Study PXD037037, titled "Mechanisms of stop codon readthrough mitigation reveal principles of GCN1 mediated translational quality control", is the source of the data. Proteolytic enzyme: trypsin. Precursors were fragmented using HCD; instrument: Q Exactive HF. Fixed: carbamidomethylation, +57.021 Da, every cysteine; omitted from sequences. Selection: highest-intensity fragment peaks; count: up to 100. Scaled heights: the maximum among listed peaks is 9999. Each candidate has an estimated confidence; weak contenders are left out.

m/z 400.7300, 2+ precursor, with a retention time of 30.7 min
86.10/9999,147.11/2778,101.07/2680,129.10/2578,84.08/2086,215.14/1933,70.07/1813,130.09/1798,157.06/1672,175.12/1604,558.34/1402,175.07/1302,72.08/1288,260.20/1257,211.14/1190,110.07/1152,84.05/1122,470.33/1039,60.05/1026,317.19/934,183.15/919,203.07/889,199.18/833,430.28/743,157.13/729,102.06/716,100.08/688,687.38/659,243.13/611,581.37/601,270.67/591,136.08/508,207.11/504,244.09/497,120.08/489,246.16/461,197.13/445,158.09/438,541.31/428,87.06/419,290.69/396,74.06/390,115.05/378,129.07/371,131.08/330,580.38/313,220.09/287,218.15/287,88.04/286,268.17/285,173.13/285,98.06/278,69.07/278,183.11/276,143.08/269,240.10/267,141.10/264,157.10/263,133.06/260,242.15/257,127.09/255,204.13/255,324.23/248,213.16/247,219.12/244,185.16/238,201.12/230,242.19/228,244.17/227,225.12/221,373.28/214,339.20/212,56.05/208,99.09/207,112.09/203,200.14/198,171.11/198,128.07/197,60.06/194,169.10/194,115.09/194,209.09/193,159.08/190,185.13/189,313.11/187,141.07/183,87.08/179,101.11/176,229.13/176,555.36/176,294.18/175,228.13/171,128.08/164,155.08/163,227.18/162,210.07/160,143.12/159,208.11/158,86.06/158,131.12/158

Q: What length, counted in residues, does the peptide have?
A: Residue count: 7.

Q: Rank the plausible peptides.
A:
#1 SDQPILK, probability 98%

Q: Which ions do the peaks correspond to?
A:
86.10  imm L/I
147.11  y1
101.07  imm Q
129.10  y1-H2O
84.08  imm K-NH3
70.07  imm P
130.09  y1-NH3
175.07  a2
260.20  y2
84.05  imm Q-NH3
470.33  y4
60.05  a1
203.07  b2
581.37  y5-NH3
88.04  imm D
324.23  internal PIL
242.19  y2-H2O
373.28  y3
339.20  internal QPI
313.11  b3-H2O
101.11  imm K

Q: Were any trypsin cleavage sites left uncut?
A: There are none.

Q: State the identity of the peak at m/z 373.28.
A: m/z 373.28 = y3; the last 3 residues (ILK), charge 1+.

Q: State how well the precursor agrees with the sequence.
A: The m/z calculates to 400.7293, so the error is +1.8 ppm.